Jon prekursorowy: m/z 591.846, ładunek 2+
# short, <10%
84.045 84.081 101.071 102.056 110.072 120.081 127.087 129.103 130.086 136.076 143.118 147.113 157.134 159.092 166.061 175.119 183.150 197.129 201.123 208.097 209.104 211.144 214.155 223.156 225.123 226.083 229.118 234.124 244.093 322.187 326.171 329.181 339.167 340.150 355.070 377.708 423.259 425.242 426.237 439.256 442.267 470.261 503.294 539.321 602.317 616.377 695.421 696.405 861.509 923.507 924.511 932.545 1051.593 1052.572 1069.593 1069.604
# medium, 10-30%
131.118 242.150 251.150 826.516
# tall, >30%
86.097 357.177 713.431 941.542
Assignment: LQDIPLSQIR
Assignment confidence: 99%
PTMs: none
Chemical formula: C52H91N15O16
Theoretical neutral mass: 1181.6768 Da
Intensity explained: 74%
Bond coverage: 7 of 9
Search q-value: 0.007
Order not shown by the fragments: S7-I9
Matched peaks:
| m/z | ion |
|---|---|
| 713.431 | y6 |
| 86.097 | Imm-L/I |
| 357.177 | b3 |
| 941.542 | y8 |
| 242.150 | b2 |
| 826.516 | y7 |
| 244.093 | internal QD |
| 225.123 | b2-NH3 |
| 442.267 | a4 |
| 175.119 | y1 |
| 340.150 | b3-NH3 |
| 696.405 | y6-NH3 |
| 503.294 | y4 |
| 1051.593 | y9-H2O |
| 1052.572 | y9-NH3 |
| 1069.604 | y9 |
| 84.045 | Imm-Q-NH3 |
| 616.377 | y5 |
| 201.123 | internal LS |
| 326.171 | internal DIP |
| 101.071 | Imm-Q |
| 214.155 | a2 |
| 426.237 | internal PLSQ |
| 183.150 | internal IP-CO |
| 339.167 | b3-H2O |
| 439.256 | internal DIPL |
| 924.511 | y8-NH3 |
| 329.181 | a3 |
| 229.118 | internal DI |
| 695.421 | y6-H2O |
| 211.144 | internal IP |
| 470.261 | b4 |
| 539.321 | internal PLSQI |

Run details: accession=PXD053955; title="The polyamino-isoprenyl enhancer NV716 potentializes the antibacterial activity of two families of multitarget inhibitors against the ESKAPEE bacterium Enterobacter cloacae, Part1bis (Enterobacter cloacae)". The analysed material came from Enterobacter cloacae. Conditions of this sample: strain: ATCC 23355; material: cell lysate; extract: streptavidin enrichment of click-labelled proteins. The protein sample was treated with trypsin for digestion. Mass spectrometer: Q Exactive Plus. Multiply charged fragments may be listed at their singly charged m/z, since the data were charge-deconvoluted.